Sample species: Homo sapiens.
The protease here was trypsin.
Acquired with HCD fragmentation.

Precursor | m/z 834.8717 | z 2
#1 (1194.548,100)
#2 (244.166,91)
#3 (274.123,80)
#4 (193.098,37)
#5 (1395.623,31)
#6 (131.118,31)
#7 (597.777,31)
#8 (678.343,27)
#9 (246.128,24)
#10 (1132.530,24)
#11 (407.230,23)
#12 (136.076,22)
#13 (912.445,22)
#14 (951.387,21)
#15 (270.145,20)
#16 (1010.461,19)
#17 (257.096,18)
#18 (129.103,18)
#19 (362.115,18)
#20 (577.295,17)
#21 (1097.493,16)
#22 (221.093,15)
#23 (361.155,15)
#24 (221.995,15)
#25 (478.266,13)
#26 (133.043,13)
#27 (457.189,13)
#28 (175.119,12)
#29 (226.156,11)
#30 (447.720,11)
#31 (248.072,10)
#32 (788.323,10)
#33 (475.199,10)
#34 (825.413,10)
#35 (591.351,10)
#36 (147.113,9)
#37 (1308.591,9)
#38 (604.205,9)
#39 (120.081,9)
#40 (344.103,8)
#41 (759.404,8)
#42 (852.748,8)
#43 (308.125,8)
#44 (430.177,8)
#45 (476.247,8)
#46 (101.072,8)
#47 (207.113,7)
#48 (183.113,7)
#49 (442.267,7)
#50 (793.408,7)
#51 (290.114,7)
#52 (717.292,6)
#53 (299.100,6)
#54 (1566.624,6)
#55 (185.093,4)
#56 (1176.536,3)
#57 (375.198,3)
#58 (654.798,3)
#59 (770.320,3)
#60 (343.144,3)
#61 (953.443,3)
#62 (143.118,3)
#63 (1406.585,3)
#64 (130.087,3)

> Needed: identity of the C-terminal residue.
Lysine, symbol K.

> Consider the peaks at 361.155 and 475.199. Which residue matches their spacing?
The gap is 114.044, which matches asparagine (N), residue mass 114.043.

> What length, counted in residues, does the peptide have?
Number of residues: 15.

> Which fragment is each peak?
[(147.11, "y1"), (244.17, "y2"), (407.23, "y3"), (478.27, "y4"), (591.35, "y5"), (793.41, "y7"), (953.44, "y8"), (1010.46, "y9"), (1097.49, "y10"), (1194.55, "y11"), (597.78, "y11++"), (1308.59, "y12"), (654.80, "y12++"), (1395.62, "y13"), (274.12, "b2"), (361.16, "b3"), (475.20, "b4"), (129.10, "y1-H2O"), (130.09, "y1-NH3"), (226.16, "y2-H2O"), (1176.54, "y11-H2O"), (343.14, "b3-H2O"), (457.19, "b4-H2O"), (246.13, "a2"), (185.09, "int PS"), (248.07, "int C(+57.02)S"), (344.10, "int C(+57.02)SN-H2O"), (362.12, "int C(+57.02)SN"), (604.21, "int PSGC(+57.02)SD"), (133.04, "imm. C(cam)"), (136.08, "imm. Y")]

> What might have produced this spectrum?
IC(+57.02)SNPSGC(+57.02)SDIAYPK
Assignment confidence: almost certain

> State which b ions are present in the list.
b2, b3 and b4.